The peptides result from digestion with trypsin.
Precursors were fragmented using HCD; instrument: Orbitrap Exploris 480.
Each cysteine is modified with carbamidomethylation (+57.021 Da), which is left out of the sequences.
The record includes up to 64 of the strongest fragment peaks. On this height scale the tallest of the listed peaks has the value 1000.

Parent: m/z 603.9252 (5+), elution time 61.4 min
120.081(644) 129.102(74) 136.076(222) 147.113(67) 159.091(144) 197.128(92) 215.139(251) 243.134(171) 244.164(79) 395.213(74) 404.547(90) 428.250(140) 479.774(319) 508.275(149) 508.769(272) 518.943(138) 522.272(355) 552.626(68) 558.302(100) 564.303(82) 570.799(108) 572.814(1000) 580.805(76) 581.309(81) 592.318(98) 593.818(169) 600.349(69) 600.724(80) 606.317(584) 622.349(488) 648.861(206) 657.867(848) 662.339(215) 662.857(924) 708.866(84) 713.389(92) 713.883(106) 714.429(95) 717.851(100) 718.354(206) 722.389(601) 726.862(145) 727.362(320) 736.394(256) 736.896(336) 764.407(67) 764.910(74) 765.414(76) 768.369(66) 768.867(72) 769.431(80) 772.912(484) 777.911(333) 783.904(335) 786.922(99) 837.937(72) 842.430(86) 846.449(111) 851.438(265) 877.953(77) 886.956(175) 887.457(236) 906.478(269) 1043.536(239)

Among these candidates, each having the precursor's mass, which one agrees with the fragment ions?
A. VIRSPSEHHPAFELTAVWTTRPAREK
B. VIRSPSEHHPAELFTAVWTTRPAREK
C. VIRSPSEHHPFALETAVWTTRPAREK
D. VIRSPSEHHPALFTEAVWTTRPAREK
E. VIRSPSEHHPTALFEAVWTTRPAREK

D, namely VIRSPSEHHPALFTEAVWTTRPAREK.

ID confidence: 99%
Interpreted peaks:
m/z 572.814: y9(2+)
m/z 662.857: b12(2+)
m/z 657.867: y11(2+)
m/z 120.081: F immonium
m/z 722.389: y12(2+)
m/z 606.317: b11(2+)
m/z 622.349: y10(2+)
m/z 772.912: y13(2+)
m/z 522.272: b9(2+)
m/z 736.896: b13(2+) isotope
m/z 777.911: b14-H2O(2+)
m/z 479.774: y8(2+)
m/z 906.478: b8
m/z 851.438: b15(2+)
m/z 736.394: b13(2+)
m/z 1043.536: b9
m/z 887.457: b16(2+) isotope
m/z 648.861: y11-H2O(2+)
m/z 886.956: b16(2+)
m/z 159.091: W immonium
m/z 846.449: y14(2+)
m/z 570.799: b10(2+)
m/z 786.922: b14(2+)
m/z 713.389: y12-H2O(2+)
m/z 404.547: b11(3+)
m/z 842.430: b15-H2O(2+)
m/z 564.303: y9-NH3(2+)
m/z 877.953: b16-H2O(2+)
m/z 129.102: y1-H2O
m/z 837.937: y14-NH3(2+)
m/z 600.349: y5
m/z 147.113: y1